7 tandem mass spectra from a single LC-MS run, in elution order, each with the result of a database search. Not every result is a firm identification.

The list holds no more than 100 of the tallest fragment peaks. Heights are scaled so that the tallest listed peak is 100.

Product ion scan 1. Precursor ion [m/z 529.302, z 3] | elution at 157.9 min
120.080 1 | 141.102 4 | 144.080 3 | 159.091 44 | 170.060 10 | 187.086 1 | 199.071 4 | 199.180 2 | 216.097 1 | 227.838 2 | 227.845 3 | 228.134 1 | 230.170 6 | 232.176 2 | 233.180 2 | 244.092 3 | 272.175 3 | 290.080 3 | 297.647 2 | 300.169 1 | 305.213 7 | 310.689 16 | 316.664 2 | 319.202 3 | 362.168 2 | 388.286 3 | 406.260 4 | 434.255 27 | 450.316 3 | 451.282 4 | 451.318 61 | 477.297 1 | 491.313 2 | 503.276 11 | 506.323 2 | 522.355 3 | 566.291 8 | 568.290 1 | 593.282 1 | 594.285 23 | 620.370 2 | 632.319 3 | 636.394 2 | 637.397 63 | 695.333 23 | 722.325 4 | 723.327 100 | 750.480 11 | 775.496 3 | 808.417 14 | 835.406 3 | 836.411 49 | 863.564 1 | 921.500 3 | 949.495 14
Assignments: immonium W (159.091) | internal LW-CO (272.175) | internal C[+57.0215]E (290.080) | internal LW (300.169) | cleaved tag (305.213) | y2-NH3(2+) (310.689) | y2(2+) (319.202) | a1 (406.260) | b1 (434.255) | y1 (451.318) | a2 (566.291) | b2 (594.285) | y2-NH3 (620.370) | y2 (637.397) | a3 (695.333) | b3 (723.327) | y3 (750.480) | a4 (808.417) | b4 (836.411) | y4 (863.564) | a5 (921.500) | b5 (949.495)
Peptide: [+304.2071]-EC[+57.0215]ELLWK[+304.2071] (99%)
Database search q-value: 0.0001 | Observed mass: 1584.884 Da

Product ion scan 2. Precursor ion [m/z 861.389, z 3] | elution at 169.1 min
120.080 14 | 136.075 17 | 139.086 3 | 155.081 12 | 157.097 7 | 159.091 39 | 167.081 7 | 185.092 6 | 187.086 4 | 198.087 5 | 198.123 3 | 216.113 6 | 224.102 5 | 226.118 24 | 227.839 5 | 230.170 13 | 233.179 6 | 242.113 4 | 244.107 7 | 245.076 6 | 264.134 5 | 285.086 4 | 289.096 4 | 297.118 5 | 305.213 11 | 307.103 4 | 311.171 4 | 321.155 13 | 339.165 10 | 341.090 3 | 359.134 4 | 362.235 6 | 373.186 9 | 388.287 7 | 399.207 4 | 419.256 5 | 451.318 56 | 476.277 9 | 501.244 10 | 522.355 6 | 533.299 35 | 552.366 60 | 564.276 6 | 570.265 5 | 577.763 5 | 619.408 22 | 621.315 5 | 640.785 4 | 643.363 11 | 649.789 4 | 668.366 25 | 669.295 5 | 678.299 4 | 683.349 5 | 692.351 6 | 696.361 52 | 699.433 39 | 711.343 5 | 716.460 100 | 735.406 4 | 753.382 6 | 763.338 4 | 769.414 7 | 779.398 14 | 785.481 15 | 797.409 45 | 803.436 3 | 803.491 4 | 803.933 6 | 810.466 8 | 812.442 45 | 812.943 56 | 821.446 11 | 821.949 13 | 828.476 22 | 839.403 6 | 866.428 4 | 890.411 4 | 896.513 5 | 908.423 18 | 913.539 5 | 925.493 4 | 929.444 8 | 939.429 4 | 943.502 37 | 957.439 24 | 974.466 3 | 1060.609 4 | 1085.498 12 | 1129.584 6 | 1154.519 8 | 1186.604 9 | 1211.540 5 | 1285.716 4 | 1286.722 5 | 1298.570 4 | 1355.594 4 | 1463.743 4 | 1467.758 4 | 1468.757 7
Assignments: immonium F (120.080) | immonium Y (136.075) | immonium W (159.091) | internal GW-CO (216.113) | internal GW (244.107) | internal DE (245.076) | internal C[+57.0215]Q (289.096) | cleaved tag (305.213) | internal GWD (359.134) | b1 (362.235) | b2 (419.256) | y1 (451.318) | b3 (476.277) | b4 (533.299) | y2 (552.366) | a5 (668.366) | b5 (696.361) | y3 (699.433) | a6 (769.414) | b6-H2O (779.398) | b6 (797.409) | y4-H2O (810.466) | y4 (828.476) | y5-H2O (925.493) | a7 (929.444) | b7-H2O (939.429) | y5 (943.502) | b7 (957.439) | b8 (1085.498) | y6 (1129.584) | b9-H3PO4 (1154.519) | y7 (1186.604) | b10-H3PO4 (1211.540) | b11-H3PO4 (1298.570) | b12-H3PO4 (1355.594)
Peptide: [+304.2071]-GGGGYTC[+57.0215]QS[+79.9663]GSGWDEFTK[+304.2071] (95%) or [+304.2071]-GGGGYTC[+57.0215]QSGS[+79.9663]GWDEFTK[+304.2071] (5%)
Localization is not certain.
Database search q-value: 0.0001 | Observed mass: 2581.145 Da

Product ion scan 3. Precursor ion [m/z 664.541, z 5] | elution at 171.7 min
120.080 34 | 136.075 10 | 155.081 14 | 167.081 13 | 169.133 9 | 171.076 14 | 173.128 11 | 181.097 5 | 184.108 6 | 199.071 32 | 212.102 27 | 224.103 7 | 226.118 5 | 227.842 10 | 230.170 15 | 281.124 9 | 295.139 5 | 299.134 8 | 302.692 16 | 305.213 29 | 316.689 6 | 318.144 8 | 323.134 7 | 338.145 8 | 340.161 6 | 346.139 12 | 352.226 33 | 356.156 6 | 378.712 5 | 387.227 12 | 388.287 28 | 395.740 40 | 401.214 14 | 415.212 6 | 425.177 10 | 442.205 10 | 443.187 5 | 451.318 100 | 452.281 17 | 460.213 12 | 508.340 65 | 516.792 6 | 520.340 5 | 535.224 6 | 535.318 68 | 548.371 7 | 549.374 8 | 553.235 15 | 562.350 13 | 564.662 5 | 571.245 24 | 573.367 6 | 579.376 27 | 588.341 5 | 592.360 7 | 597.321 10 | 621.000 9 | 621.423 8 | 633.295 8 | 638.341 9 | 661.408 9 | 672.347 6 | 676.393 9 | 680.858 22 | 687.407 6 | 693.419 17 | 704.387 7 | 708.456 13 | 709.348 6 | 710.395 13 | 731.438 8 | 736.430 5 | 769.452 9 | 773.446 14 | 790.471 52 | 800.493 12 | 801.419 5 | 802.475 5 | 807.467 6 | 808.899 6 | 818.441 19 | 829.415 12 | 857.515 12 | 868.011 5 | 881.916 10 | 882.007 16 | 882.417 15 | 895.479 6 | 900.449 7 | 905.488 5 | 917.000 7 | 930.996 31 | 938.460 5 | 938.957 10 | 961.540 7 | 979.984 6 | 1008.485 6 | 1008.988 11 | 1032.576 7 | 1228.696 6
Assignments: immonium F (120.080) | internal PG (155.081) | internal PN-CO (184.108) | internal PN (212.102) | internal QP (226.118) | internal PGGS (299.134) | cleaved tag (305.213) | internal QPN (340.161) | internal PGGSG (356.156) | y4-NH3(2+) (387.227) | y4(2+) (395.740) | internal PGGSGS (443.187) | y1 (451.318) | b1 (452.281) | internal SK[+304.2071] (520.340) | b2-H3PO4 (535.318) | y2-NH3 (562.350) | y2 (579.376) | b2 (633.295) | b7-H3PO4(2+) (661.408) | y11-NH3(2+) (672.347) | y3-NH3 (676.393) | y11(2+) (680.858) | y3 (693.419) | b7(2+) (710.395) | b4-H3PO4 (731.438) | y4-NH3 (773.446) | y4 (790.471) | a4 (801.419) | b5-H3PO4 (802.475) | b9-H3PO4(2+) (818.441) | b4 (829.415) | b11-H3PO4(2+) (895.479) | b5 (900.449) | b12-H3PO4(2+) (930.996) | b12(2+) (979.984)
Peptide: [+304.2071]-FT[+79.9663]PVASK[+304.2071]FS[+79.9663]PGAPGGSGSQPNQK[+304.2071] (99%)
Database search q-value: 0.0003 | Observed mass: 3317.669 Da

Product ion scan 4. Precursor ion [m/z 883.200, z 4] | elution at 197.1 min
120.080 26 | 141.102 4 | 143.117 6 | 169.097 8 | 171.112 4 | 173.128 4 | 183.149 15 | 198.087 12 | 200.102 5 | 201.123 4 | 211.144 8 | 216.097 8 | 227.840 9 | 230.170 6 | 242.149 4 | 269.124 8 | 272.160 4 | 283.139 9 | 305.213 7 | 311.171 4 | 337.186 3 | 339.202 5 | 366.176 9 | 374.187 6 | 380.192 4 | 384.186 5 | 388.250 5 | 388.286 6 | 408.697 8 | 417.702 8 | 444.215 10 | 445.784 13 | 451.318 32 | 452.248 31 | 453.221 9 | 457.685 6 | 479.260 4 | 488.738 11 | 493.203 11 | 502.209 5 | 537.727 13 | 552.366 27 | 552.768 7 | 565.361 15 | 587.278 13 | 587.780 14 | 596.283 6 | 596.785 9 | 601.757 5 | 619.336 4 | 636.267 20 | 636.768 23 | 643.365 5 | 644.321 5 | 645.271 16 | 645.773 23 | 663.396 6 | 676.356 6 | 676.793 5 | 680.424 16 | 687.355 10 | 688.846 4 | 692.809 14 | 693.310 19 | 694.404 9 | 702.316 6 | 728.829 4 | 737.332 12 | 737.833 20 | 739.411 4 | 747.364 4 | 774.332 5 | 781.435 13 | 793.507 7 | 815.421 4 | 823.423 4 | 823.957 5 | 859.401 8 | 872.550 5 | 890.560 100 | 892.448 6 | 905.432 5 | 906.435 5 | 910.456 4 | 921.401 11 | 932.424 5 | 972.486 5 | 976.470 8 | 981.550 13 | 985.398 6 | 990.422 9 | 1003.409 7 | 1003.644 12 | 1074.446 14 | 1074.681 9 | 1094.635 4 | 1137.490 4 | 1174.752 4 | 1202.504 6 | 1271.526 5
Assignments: immonium F (120.080) | cleaved tag (305.213) | y1 (451.318) | y2 (565.361) | b4-H3PO4 (619.336) | b5-H3PO4 (676.356) | y3 (694.404) | y11(2+) (739.411) | b5 (774.332) | y4 (781.435) | b6-H3PO4 (823.423) | b7-H3PO4 (910.456) | b6 (921.401) | y6 (981.550) | b7-H2O (990.422) | y7 (1094.635) | b8-H2O (1137.490)
Peptide: [+304.2071]-SSS[+79.9663]AGFSFGTGVINSTPAPANTIVTSENK[+304.2071] (45%) or [+304.2071]-SS[+79.9663]SAGFSFGTGVINSTPAPANTIVTSENK[+304.2071] (35%) or [+304.2071]-S[+79.9663]SSAGFSFGTGVINSTPAPANTIVTSENK[+304.2071] (5%)
Localization is not certain.
Observed mass: 3528.771 Da

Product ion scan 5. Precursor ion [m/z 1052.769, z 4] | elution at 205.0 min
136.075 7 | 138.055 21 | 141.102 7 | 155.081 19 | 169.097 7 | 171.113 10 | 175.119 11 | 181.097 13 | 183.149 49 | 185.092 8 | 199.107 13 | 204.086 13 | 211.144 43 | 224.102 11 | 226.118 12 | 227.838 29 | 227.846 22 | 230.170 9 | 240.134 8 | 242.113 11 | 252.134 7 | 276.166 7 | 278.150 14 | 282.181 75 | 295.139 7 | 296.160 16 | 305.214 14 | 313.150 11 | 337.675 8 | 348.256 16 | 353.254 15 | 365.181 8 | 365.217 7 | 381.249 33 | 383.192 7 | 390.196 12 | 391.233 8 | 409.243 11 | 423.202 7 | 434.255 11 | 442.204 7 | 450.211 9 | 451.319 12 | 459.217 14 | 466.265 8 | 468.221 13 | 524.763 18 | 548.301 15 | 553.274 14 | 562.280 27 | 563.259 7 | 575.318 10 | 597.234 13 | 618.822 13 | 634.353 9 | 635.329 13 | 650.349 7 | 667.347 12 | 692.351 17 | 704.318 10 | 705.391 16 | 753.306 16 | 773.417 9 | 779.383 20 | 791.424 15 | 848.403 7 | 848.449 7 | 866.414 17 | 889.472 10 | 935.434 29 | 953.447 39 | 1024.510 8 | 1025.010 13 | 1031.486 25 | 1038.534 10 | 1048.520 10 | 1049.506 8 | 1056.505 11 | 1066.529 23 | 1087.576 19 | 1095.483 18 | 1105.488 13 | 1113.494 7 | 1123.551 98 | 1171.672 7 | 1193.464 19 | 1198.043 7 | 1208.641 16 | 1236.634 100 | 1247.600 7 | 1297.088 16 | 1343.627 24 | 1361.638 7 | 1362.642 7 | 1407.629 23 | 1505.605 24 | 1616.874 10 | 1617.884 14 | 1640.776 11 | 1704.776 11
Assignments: immonium Y (136.075) | y1 (175.119) | internal PGS-H2O (224.102) | internal GPA (226.118) | internal PAA (240.134) | internal PGS (242.113) | y2 (276.166) | internal PTP-H2O (278.150) | internal PIA (282.181) | internal PTP (296.160) | cleaved tag (305.214) | internal APGS (313.150) | internal IGIP (381.249) | internal PTPS (383.192) | internal PPTI (409.243) | y3 (423.202) | b1 (434.255) | internal PPTIG (466.265) | b2 (548.301) | y5-H3PO4 (563.259) | y10(2+) (597.234) | b3 (635.329) | b4 (692.351) | y14-H3PO4(2+) (704.318) | y14(2+) (753.306) | b5 (779.383) | b6-H2O (848.403) | b6 (866.414) | b7-H2O (935.434) | b7 (953.447) | a8 (1038.534) | b8-NH3 (1049.506) | y22-H3PO4(2+) (1056.505) | b8 (1066.529) | y10-H3PO4 (1095.483) | y22(2+) (1105.488) | b9 (1123.551) | y10 (1193.464) | a10 (1208.641) | b10 (1236.634) | y26-H3PO4(2+) (1247.600) | y14-H3PO4 (1407.629) | y14 (1505.605) | b14 (1616.874) | b14 isotope (1617.884)
Peptide: [+304.2071]-ENSGSSSIGIPIAVPTPSPPTIGPAAPGSAPGSQYGT[+79.9663]M[+15.9949]TR (70%) or [+304.2071]-ENSGSSSIGIPIAVPTPSPPTIGPAAPGSAPGS[+79.9663]QYGTM[+15.9949]TR (20%)
Localization is not certain.
Observed mass: 4207.047 Da

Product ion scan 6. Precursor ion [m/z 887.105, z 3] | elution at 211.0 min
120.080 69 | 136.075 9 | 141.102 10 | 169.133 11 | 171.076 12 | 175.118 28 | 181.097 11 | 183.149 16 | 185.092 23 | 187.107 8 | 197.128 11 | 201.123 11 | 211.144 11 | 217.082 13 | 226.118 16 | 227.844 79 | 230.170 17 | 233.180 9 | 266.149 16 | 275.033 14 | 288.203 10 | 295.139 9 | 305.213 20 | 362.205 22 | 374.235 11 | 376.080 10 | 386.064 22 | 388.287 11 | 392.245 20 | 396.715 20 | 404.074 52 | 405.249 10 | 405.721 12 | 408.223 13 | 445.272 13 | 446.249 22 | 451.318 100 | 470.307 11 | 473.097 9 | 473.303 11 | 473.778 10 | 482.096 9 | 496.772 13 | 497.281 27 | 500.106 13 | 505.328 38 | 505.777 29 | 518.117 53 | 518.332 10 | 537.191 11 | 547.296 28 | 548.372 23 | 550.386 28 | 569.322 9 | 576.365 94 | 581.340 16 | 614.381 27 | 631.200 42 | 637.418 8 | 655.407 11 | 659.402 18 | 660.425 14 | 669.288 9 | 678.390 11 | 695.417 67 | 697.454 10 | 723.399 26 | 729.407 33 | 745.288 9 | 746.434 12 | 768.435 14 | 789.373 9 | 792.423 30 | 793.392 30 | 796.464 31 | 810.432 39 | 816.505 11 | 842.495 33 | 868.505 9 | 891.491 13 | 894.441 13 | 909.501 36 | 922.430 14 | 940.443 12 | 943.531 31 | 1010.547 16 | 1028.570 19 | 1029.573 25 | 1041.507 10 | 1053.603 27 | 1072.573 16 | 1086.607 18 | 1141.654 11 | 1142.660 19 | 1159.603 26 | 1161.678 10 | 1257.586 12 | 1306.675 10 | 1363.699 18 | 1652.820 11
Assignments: immonium F (120.080) | y1 (175.118) | y2 (288.203) | cleaved tag (305.213) | b1 (392.245) | y4-H3PO4 (470.307) | b2 (505.328) | a3 (548.372) | b3 (576.365) | b4-CH4SO (659.402) | y6-H3PO4 (695.417) | b4 (723.399) | b5-CH4SO (746.434) | b5-H2O (792.423) | y6 (793.392) | y7-H3PO4 (796.464) | b5 (810.432) | b6-H2O (891.491) | y7 (894.441) | b6 (909.501) | y8-H3PO4 (943.531) | b7 (1010.547) | y8 (1041.507) | y9-H3PO4 (1072.573) | y10-H3PO4 (1159.603) | y10 (1257.586) | y11-H3PO4 (1306.675) | y12-H3PO4 (1363.699) | y15-H3PO4 (1652.820)
Peptide: [+304.2071]-SLAM[+15.9949]SVTTSGFSEFTPQS[+79.9663]ILR (99%)
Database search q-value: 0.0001 | Observed mass: 2658.293 Da

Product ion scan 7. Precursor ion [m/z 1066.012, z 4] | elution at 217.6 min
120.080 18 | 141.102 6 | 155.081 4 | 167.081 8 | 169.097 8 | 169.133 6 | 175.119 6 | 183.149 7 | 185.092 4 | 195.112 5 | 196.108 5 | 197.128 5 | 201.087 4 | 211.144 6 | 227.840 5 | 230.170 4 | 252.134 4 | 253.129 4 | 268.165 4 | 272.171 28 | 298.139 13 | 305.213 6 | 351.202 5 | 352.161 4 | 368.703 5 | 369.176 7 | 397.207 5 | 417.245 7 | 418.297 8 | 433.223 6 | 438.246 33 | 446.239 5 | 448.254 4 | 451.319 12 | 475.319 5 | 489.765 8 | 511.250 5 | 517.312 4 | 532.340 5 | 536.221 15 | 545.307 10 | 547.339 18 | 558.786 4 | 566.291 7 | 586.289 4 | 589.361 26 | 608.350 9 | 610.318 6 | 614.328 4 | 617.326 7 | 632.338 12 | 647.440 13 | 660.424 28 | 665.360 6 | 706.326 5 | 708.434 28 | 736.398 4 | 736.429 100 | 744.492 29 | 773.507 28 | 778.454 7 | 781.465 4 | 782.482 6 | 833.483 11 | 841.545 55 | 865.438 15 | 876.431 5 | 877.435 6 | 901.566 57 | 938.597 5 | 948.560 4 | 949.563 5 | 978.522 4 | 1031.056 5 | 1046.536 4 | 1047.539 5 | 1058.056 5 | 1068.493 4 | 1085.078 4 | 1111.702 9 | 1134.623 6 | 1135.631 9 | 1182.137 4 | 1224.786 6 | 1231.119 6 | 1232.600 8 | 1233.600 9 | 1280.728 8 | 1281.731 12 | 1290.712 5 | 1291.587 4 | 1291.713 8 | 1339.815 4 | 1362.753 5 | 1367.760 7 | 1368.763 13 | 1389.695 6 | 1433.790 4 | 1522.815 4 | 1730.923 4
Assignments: immonium F (120.080) | y2 (253.129) | cleaved tag (305.213) | b2 (566.291) | b3 (665.360) | b4 (736.398) | y4 (782.482) | b5 (865.438) | b6 (978.522) | b7-H3PO4 (1047.539)
Peptide: [+304.2071]-NM[+15.9949]VAELS[+79.9663]SVFLDSLYSTDTVTQGSQM[+15.9949]NGSPK[+304.2071]PH (50%) or [+304.2071]-NM[+15.9949]VAELSS[+79.9663]VFLDSLYSTDTVTQGSQM[+15.9949]NGSPK[+304.2071]PH (20%) or [+304.2071]-NM[+15.9949]VAELSSVFLDSLYSTDTVTQGSQM[+15.9949]NGS[+79.9663]PK[+304.2071]PH (10%)
Localization is not certain.
Observed mass: 4260.019 Da

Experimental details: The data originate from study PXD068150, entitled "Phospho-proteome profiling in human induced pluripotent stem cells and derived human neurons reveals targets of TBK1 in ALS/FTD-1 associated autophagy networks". Organism(s): Homo sapiens. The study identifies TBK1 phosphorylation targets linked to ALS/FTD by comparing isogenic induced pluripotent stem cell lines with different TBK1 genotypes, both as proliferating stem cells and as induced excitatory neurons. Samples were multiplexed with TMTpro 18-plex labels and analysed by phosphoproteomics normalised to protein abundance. Cell pellets lysed in guanidine HCl, reduced, alkylated, LysC/trypsin digested, TMTpro 18-plex labelled and pooled; TiO2 phosphopeptide enrichment with flow-through kept; high-pH reversed-phase fractionation; Orbitrap LC-MS/MS with HCD MS2. Sample conditions: method: TMTpro 18-plex, Orbitrap HCD MS2. Cleavage enzyme: trypsin. Fragmentation mode: HCD.